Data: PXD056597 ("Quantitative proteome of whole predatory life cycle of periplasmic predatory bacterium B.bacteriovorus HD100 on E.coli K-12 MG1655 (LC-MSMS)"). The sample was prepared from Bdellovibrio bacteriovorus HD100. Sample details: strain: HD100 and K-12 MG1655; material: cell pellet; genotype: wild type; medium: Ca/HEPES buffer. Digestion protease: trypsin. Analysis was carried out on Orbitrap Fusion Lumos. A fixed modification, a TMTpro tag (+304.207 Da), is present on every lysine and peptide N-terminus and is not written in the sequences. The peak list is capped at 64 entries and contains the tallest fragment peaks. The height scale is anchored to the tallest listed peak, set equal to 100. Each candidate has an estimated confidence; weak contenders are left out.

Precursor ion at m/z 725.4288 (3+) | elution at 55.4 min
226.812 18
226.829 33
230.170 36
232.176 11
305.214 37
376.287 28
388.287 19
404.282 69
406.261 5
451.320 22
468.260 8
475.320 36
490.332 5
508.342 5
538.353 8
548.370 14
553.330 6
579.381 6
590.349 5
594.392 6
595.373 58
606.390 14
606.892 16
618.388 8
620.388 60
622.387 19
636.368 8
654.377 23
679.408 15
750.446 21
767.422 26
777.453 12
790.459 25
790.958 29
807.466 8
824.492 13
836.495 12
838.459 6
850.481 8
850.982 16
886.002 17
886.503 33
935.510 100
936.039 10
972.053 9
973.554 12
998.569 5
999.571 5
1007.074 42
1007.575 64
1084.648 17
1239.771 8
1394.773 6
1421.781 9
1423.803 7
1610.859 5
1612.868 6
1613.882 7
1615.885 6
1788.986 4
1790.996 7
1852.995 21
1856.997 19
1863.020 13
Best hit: VAFGAGKPAGDGSK, probability 0.99
Mods: only the fixed ones | Chemical formula: C79[13C]21H163N19[15N]6O27 | Intensity explained: 56% | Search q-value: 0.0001 | From protein: General secretion pathway protein C (gspC, Q6MMM7)
Marked peaks:
y1 451.320
y2 538.353
y3 595.373
y5 767.422
y6 838.459
y7 935.510
y7(2+) 468.260
y12(2+) 850.481
y13(2+) 886.002
b1 404.282
b2 475.320
b3 622.387
b4 679.408
b5 750.446
b6 807.466
b7 1239.771
b7(2+) 620.388
b11(2+) 790.459
a1 376.287
a3 594.392
GK internal 490.332
GAGK internal 618.388
intact tag 305.214
b11(2+) iso1 790.958
y12(2+) iso1 850.982
y13(2+) iso1 886.503